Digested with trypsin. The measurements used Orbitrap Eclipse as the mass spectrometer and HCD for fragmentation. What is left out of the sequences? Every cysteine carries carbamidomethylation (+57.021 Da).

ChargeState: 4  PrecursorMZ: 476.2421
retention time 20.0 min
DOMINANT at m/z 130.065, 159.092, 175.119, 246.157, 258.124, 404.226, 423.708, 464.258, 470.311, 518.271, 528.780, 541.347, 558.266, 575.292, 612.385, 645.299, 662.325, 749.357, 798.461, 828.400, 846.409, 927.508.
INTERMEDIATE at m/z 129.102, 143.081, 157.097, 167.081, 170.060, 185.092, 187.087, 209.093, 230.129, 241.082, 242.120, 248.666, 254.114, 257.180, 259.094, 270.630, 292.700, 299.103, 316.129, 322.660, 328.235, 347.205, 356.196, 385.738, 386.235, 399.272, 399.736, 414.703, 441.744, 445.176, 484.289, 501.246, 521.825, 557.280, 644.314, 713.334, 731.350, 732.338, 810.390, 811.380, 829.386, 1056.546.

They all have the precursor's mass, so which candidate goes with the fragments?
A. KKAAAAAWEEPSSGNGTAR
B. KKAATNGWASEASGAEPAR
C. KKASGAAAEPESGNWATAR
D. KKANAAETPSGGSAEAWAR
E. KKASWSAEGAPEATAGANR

(A)

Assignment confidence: 0.99
Labelled peaks: 175.12 (y1), 246.16 (y2), 347.21 (y3), 404.23 (y4), 518.27 (y5), 575.29 (y6), 662.33 (y7), 749.36 (y8), 846.41 (y9), 423.71 (y9 2+), 129.10 (b2 2+), 328.24 (b3), 399.27 (b4), 470.31 (b5), 541.35 (b6), 612.39 (b7), 798.46 (b8), 399.74 (b8 2+), 927.51 (b9), 464.26 (b9 2+), 1056.55 (b10), 528.78 (b10 2+), 501.25 (y5-NH3), 557.28 (y6-H2O), 558.27 (y6-NH3), 644.31 (y7-H2O), 645.30 (y7-NH3), 322.66 (y7-H2O 2+), 731.35 (y8-H2O), 828.40 (y9-H2O), 829.39 (y9-NH3), 414.70 (y9-H2O 2+), 143.08 (int AA), 157.10 (int PS-CO), 167.08 (int PS-H2O), 185.09 (int PS), 230.13 (int AW-CO), 241.08 (int EE-H2O), 258.12 (int AW), 259.09 (int EE), 316.13 (int WE), 445.18 (int WEE), 159.09 (W immonium)